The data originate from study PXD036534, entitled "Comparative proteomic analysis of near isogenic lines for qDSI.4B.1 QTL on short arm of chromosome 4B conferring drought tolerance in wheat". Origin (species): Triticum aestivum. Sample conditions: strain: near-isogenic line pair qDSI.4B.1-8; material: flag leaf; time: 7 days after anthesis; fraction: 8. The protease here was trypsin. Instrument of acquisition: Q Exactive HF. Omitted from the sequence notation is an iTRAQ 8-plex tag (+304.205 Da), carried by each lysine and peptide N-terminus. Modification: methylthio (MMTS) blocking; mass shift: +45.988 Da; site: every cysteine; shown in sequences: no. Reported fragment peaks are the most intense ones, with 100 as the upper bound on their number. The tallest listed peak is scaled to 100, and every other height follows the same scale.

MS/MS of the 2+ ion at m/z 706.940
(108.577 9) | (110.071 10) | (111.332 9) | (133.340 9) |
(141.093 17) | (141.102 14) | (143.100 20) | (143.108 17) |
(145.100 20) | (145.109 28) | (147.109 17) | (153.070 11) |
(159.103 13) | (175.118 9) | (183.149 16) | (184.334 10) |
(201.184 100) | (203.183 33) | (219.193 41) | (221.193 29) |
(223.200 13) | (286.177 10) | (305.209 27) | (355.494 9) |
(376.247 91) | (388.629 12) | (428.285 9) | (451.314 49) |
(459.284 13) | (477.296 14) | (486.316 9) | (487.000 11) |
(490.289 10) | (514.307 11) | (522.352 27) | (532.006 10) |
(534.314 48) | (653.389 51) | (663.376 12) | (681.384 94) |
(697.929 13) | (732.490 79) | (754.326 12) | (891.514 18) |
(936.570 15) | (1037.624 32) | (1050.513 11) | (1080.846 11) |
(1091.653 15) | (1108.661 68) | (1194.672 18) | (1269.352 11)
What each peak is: 305.209 -> tag ion; 376.247 -> b1; 451.314 -> y1; 459.284 -> b2-18; 477.296 -> b2; 522.352 -> y2; 534.314 -> b3; 653.389 -> a4; 663.376 -> b4-18; 681.384 -> b4; 697.929 -> prec-18(2+); 732.490 -> y4; 891.514 -> b6; 936.570 -> y6; 1037.624 -> y7
Putative peptide: ATGFPIAK
Probability correct: 0.99
PTMs: only the fixed ones | Chemical formula: C52[13C]14H109N15[15N]2O16 | Cleavages seen: 6 of 7 | Order not shown by the fragments: P5-I6